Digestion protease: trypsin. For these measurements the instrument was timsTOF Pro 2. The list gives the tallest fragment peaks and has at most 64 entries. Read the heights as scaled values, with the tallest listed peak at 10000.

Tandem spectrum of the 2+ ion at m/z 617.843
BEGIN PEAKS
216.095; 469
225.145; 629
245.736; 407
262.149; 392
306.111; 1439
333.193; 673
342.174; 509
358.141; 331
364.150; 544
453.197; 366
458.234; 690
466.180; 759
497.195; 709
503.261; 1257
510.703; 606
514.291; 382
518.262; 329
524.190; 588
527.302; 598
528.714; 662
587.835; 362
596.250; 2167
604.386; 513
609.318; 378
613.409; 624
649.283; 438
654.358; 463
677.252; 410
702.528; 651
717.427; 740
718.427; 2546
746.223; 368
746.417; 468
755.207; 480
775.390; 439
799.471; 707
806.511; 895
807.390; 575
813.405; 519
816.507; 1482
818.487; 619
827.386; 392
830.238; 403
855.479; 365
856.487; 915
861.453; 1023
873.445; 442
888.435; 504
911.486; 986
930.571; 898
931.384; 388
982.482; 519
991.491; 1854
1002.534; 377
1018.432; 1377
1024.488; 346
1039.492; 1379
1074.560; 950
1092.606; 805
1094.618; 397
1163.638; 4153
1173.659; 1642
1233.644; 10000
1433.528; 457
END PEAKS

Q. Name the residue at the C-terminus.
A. K, lysine.

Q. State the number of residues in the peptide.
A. 11 residues in total.

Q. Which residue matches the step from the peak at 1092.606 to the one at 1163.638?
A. Subtraction gives 71.032, which matches the residue mass of alanine (A) (71.037).

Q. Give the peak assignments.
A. 717.43 [y_6] | 816.51 [y_7] | 1092.61 [y_9] | 1163.64 [y_10] | 306.11 [b_3] | 518.26 [b_5] | 873.45 [b_8] | 799.47 [y_7-NH3]

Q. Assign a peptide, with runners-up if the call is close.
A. AAM[Dioxidation]IVNQLSKK
Conf.: 90%